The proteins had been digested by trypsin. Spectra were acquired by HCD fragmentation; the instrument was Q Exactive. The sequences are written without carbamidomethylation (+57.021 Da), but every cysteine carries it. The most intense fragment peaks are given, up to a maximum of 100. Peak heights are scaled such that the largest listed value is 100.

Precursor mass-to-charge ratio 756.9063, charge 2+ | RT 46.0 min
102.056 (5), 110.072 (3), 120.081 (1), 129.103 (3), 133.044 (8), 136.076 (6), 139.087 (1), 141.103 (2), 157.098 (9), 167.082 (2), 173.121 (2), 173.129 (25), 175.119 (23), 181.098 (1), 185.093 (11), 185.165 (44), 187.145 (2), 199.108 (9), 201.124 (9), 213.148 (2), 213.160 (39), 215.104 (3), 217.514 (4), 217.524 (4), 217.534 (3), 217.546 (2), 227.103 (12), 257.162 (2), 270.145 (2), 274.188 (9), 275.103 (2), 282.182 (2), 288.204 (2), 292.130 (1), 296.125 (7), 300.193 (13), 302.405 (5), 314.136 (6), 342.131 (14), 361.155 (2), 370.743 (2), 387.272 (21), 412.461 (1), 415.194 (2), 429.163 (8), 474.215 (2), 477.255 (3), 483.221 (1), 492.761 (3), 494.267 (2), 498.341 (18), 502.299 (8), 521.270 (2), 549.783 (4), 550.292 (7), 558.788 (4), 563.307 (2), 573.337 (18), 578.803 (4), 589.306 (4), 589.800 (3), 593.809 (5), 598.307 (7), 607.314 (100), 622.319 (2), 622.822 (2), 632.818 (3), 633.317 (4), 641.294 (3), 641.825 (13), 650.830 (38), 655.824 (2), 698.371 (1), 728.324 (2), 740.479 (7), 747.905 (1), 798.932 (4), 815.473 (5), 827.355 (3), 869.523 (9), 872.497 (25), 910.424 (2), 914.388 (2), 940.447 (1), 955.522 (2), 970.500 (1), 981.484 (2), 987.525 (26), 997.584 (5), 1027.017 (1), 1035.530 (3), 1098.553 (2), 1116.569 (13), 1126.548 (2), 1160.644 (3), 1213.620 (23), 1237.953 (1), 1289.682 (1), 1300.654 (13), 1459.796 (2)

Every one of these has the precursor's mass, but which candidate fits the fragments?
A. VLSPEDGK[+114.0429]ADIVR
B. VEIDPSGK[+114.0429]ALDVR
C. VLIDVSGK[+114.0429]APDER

Final answer: A, VLSPEDGK[+114.0429]ADIVR. A count of matched b and y ions gives 18 for A, 6 for B and 5 for C.

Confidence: 0.99
Peak annotations:
| m/z | ion |
|---|---|
| 607.314 | y10 2+ |
| 185.165 | a2 |
| 213.160 | b2 |
| 650.830 | y11 2+ |
| 987.525 | y8 |
| 173.129 | int(LS-CO) |
| 872.497 | y7 |
| 175.119 | y1 |
| 1213.620 | y10 |
| 387.272 | y3 |
| 573.337 | y5 |
| 342.131 | int(PED) |
| 300.193 | b3 |
| 641.825 | y11-H2O 2+ |
| 1116.569 | y9 |
| 1300.654 | y11 |
| 227.103 | int(PE) |
| 185.093 | int(SP) |
| 199.108 | int(PE-CO) |
| 274.188 | y2 |
| 201.124 | int(LS) |
| 157.098 | int(SP-CO) |
| 429.163 | int(SPED) |
| 502.299 | y4 |
| 598.307 | y10-H2O 2+ |
| 296.125 | int(SPE-H2O) |
| 314.136 | int(SPE) |
| 815.473 | y6 |
| 102.056 | E immonium |
| 558.788 | y9 2+ |
| 549.783 | y9-H2O 2+ |
| 641.294 | int(PEDGK[+114.0429]) |
| 282.182 | b3-H2O |
| 1126.548 | b10 |
| 167.082 | int(SP-H2O) |
| 1098.553 | y9-H2O |
| 494.267 | y8 2+ |
| 415.194 | int(DGK[+114.0429]) |
| 257.162 | y2-NH3 |
| 970.500 | y8-NH3 |
| 747.905 | precursor-H2O 2+ |
| 698.371 | y12-H2O 2+ |